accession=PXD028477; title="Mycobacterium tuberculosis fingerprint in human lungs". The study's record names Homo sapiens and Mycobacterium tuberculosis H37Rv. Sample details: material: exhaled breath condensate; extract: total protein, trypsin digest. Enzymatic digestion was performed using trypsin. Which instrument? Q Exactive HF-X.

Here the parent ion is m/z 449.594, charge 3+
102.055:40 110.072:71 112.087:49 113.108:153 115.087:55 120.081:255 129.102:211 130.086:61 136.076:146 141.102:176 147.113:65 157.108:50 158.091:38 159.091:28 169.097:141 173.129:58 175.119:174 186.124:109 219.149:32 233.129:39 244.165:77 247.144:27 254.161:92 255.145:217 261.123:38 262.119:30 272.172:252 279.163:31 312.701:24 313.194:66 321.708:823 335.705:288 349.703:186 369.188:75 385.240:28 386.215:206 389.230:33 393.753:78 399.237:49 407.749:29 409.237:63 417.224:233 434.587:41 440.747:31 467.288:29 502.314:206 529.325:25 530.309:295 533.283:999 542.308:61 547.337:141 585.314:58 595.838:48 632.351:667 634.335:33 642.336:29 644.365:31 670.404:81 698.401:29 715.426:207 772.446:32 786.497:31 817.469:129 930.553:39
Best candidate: RPYLK(+57.02)VFNPR 90%
Monoisotopic mass: 1345.7619 Da | Explained intensity: 61% | Backbone bonds with an ion: 9 of 9 | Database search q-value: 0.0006 | Taxon: Homo sapiens | Residues the ladder does not order: none
Explained peaks: y1+ = 175.119, y2+ = 272.172, y3+ = 386.215, y4+ = 533.283, y5+ = 632.351, y6+ = 817.469, y6++ = 409.237, y7+ = 930.553, y9++ = 595.838, b2+ = 254.161, b3+ = 417.224, b4+ = 530.309, b5+ = 715.426, b6++ = 407.749, y1-H2O+ = 157.108, y1-NH3+ = 158.091, y2-NH3+ = 255.145, y3-NH3+ = 369.188, b5-NH3+ = 698.401, b5-NH3++ = 349.703, b6-NH3++ = 399.237, a3+ = 389.230, a4+ = 502.314, VF-CO internal = 219.149, PY-CO internal = 233.129, VF internal = 247.144, PY internal = 261.123, FN internal = 262.119, Imm-R-NH3 = 112.087, Imm-F = 120.081, Imm-Y = 136.076